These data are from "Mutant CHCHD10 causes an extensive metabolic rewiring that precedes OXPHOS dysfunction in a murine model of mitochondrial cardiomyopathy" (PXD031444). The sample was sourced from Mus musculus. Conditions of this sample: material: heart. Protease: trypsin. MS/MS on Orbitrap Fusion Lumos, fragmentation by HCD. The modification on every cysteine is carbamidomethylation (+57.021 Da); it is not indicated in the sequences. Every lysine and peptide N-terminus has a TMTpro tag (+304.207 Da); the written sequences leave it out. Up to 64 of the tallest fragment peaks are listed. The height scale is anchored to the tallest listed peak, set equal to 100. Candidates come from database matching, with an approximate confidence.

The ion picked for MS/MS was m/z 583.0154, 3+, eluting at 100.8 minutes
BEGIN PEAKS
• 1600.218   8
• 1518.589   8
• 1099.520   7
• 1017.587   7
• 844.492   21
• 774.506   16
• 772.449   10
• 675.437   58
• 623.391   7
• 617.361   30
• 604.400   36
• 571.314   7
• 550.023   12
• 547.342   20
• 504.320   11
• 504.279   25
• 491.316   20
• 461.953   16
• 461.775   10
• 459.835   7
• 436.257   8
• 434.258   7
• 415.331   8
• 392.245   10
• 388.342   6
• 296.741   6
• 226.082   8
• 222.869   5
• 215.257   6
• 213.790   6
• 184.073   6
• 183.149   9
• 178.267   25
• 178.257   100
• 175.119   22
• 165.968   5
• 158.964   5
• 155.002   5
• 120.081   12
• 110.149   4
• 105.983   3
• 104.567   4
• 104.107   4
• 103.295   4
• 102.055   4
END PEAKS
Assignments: 102.055 [imm(E)], 175.119 [y1], 392.245 [b1], 491.316 [b2], 504.279 [y4], 604.400 [b3], 617.361 [y5], 675.437 [b4], 774.506 [b5], 844.492 [y7], 1017.587 [b7]
Best candidate: SVLAVENLLTLDR 0.99
Modifications: only the fixed ones
Calculated mass: 1746.0212 Da
Mass error: +1.8 ppm
Bonds covered: 10 of 12
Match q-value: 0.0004
Species: Mus musculus
Precursor neutral mass: 1746.024 Da
Residues the ladder does not order: T10-D12